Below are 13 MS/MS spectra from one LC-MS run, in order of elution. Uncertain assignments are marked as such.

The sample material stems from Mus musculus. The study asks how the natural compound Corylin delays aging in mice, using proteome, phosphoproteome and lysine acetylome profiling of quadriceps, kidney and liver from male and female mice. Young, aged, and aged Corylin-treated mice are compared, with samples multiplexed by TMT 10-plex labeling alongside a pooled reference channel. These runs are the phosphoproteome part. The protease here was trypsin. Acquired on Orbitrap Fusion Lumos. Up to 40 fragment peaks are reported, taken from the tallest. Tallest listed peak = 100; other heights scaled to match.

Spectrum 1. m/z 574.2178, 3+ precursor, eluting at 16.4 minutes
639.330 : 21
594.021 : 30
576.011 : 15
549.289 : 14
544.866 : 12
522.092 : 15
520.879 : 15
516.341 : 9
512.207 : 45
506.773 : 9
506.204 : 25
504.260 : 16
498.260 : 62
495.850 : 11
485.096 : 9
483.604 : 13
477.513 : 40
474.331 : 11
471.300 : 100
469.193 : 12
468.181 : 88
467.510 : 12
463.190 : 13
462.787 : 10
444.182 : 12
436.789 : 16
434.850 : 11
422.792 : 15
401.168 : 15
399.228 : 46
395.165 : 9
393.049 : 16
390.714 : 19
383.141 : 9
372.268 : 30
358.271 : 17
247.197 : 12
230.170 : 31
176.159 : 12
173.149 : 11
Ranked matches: no confident match
Precursor neutral mass: 1719.632 Da

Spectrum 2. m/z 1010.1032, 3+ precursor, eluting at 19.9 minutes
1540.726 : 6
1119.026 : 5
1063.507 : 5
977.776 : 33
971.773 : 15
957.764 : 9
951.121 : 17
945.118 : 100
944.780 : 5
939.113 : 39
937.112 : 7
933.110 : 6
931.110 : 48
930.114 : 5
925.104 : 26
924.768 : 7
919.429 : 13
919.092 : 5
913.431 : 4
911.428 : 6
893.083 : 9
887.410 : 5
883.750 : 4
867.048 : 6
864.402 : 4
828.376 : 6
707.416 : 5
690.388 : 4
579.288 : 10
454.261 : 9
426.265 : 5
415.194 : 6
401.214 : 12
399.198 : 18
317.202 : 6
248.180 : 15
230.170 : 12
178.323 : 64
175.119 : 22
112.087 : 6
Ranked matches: not identified
Precursor neutral mass: 3027.288 Da

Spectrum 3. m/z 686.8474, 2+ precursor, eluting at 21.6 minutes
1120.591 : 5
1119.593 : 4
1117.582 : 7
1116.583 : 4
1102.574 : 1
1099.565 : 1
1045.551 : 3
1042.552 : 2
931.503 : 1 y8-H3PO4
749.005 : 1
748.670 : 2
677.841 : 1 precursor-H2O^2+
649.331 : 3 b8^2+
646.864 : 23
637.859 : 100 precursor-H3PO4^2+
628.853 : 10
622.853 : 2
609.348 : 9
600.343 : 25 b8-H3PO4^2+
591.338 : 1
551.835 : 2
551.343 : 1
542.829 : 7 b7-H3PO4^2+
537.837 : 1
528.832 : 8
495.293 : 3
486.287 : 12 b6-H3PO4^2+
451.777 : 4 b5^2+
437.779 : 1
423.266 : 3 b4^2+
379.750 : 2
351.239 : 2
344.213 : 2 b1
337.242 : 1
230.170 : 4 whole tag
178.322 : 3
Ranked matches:
#1 (tmt)-NK(tmt)GSGS(ph)LDG | 0.90
Chemical formula: C48[13C]8H96N13[15N]2O22P
Calculated monoisotopic mass: 1371.6801 Da
Mass error: +0.1 ppm
Bond coverage: 4 of 8
Precursor neutral mass: 1371.680 Da

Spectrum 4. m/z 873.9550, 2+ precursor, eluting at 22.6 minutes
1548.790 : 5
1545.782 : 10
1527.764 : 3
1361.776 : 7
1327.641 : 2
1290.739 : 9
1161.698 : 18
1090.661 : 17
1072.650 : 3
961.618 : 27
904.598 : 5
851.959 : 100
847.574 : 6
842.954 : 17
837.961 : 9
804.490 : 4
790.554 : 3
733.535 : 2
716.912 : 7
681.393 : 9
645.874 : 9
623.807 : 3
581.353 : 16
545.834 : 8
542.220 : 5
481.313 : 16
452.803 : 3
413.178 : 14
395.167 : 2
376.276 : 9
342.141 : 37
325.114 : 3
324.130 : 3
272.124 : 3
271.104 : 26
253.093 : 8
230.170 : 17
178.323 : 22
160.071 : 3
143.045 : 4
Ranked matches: no confident match
Precursor neutral mass: 1745.895 Da

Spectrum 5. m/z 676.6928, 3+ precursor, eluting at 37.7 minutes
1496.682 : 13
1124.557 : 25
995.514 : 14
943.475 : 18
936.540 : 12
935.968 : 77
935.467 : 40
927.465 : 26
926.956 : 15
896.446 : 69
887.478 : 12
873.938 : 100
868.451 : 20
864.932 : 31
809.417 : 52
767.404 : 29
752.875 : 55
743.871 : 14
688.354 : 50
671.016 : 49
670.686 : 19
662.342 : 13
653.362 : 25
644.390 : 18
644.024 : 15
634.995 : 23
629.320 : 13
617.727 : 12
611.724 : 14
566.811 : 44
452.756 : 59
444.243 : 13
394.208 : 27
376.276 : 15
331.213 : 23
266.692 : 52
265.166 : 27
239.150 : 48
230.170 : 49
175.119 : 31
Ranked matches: unidentified
Precursor neutral mass: 2027.057 Da

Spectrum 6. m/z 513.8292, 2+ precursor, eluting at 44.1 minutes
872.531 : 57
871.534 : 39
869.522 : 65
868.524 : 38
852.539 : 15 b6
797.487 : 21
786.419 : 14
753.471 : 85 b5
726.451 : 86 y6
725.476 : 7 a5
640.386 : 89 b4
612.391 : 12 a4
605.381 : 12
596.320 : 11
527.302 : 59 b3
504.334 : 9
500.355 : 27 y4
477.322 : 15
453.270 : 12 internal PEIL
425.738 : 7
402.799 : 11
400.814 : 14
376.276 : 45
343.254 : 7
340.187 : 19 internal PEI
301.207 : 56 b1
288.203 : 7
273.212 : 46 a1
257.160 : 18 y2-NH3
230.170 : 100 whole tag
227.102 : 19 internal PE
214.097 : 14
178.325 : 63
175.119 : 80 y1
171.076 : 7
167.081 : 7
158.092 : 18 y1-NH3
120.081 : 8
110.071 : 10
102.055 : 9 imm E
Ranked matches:
#1 (tmt)-APEILVR | 0.65
#2 anything else | 0.35
Precursor neutral mass: 1025.644 Da

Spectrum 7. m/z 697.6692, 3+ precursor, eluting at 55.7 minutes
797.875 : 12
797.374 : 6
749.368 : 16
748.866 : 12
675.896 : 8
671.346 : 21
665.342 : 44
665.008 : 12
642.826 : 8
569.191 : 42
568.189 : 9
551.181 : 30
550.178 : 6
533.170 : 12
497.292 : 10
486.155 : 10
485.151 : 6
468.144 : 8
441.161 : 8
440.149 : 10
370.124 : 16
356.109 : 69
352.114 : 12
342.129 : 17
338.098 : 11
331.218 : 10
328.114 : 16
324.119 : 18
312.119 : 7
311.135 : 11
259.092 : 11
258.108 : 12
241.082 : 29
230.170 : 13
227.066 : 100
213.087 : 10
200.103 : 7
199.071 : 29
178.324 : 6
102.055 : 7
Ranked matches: no reliable match
Precursor neutral mass: 2089.986 Da

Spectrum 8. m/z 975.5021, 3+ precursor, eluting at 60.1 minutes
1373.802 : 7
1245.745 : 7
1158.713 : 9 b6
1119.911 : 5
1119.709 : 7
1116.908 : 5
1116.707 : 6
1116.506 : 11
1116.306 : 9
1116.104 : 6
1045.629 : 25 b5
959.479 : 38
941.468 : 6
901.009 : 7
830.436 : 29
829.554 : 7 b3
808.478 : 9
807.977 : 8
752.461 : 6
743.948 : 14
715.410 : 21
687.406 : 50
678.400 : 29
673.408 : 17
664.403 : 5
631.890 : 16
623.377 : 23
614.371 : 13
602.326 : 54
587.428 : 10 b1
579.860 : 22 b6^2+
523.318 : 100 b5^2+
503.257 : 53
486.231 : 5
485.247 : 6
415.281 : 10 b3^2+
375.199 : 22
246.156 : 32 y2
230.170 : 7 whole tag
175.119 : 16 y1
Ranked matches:
#1 (tmt)-K(tmt)LETDLTQLQSEVEDAC(mmts)RDAR | 0.90
Chemical formula: C115[13C]8H208N32[15N]2O43S2
Calculated monoisotopic mass: 2923.4785 Da
Mass error: +2.0 ppm
Bond coverage: 6 of 20
Precursor neutral mass: 2923.484 Da

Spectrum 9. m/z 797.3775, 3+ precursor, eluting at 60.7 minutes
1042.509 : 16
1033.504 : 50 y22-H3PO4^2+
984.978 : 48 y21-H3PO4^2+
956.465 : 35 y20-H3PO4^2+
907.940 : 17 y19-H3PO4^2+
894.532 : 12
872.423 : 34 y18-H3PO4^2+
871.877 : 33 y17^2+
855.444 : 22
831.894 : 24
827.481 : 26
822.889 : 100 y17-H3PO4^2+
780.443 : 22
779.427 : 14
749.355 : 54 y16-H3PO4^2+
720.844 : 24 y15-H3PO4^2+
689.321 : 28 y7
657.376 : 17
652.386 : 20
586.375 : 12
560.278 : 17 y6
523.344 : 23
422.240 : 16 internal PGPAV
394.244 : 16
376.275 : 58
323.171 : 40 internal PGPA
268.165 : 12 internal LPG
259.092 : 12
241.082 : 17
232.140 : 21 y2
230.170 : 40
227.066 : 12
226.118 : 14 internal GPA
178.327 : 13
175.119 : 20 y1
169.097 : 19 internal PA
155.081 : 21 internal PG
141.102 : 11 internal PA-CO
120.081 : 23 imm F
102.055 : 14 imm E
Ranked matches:
#1 (ac)-ALPGPAVFGPGSRGS(ph)LDEAGAEGR | 0.65
#2 (ac)-ALPGPAVFGPGS(ph)RGSLDEAGAEGR | 0.35
The peaks do not settle the modification site.
Precursor neutral mass: 2389.111 Da

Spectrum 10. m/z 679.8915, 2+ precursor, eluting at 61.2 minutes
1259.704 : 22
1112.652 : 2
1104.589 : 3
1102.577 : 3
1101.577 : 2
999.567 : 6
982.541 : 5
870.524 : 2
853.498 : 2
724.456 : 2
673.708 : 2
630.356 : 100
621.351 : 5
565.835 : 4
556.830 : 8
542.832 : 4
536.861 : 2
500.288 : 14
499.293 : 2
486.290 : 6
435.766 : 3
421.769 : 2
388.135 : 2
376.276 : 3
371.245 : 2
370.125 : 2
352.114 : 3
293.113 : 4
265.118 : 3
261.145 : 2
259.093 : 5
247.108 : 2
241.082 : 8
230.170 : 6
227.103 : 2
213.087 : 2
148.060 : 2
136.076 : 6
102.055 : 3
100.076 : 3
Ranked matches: no confident match
Precursor neutral mass: 1357.768 Da

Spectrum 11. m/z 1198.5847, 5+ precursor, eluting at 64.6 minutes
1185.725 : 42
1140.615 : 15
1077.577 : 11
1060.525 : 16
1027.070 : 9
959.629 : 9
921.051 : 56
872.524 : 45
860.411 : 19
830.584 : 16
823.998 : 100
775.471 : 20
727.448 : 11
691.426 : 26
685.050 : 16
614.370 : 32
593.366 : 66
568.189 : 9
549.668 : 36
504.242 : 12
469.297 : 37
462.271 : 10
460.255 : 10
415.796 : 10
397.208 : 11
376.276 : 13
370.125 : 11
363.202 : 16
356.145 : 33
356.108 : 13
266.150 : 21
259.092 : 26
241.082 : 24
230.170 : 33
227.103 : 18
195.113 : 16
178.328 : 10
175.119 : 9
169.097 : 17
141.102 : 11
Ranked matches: unassigned
Precursor neutral mass: 5987.887 Da

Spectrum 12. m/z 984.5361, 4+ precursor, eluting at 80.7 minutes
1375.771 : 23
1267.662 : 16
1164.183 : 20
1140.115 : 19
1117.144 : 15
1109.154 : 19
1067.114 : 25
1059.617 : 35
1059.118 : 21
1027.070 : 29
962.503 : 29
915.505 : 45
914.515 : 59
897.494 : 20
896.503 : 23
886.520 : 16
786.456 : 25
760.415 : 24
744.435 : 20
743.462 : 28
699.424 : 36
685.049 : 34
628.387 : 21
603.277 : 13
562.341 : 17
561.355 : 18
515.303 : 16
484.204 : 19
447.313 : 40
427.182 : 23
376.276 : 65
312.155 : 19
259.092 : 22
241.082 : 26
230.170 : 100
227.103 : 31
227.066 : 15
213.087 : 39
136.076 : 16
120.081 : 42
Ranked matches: unassigned
Precursor neutral mass: 3934.115 Da

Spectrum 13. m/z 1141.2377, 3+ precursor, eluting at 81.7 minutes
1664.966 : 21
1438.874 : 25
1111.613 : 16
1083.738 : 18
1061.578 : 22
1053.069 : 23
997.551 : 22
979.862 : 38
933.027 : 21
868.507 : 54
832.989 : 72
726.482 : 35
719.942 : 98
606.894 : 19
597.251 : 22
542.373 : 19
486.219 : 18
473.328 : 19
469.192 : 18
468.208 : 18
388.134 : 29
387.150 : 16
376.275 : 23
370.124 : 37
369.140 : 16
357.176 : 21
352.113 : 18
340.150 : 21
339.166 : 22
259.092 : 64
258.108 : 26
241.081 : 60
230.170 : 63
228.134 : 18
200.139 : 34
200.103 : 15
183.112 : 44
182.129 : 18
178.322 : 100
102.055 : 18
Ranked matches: unidentified
Precursor neutral mass: 3420.691 Da